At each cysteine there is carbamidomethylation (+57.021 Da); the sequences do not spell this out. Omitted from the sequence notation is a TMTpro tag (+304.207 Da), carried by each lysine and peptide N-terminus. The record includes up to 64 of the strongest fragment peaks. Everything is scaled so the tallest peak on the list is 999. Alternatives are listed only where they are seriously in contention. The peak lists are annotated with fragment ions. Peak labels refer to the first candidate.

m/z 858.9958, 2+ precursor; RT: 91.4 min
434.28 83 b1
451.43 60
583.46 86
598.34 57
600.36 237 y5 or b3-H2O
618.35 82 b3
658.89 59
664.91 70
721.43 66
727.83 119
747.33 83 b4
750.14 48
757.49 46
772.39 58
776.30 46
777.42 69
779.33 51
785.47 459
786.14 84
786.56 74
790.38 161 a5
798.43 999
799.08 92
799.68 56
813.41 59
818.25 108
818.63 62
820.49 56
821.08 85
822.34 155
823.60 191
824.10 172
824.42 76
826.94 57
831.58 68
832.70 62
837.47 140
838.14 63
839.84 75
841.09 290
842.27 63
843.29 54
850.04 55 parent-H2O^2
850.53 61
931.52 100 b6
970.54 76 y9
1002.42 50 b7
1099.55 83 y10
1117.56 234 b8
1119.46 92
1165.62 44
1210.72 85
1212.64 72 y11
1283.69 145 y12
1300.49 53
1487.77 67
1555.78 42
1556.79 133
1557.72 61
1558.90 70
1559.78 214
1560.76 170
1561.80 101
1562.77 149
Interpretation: EALEAIADQAILR
Confidence: near certain
Modified residues: only the fixed ones
Formula: C69[13C]7H130N18[15N]2O24
Explained intensity: 20%
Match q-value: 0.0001
Source protein: ATP-dependent Clp protease ATP-binding subunit ClpX (clpX, A0A291Q880)
Location: 354-366
Measured neutral mass: 1715.977 Da

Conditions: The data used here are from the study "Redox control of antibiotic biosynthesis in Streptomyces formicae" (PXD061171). The sample was prepared from Streptomyces formicae. Experimental condition: material: whole-cell biomass; medium: SFM agar; time: 5 days growth. Peptides were produced with trypsin as the protease. Mass spectrometer: Orbitrap Eclipse. Fragmentation method: CID. The fragment scans are low resolution (about ±0.5 m/z).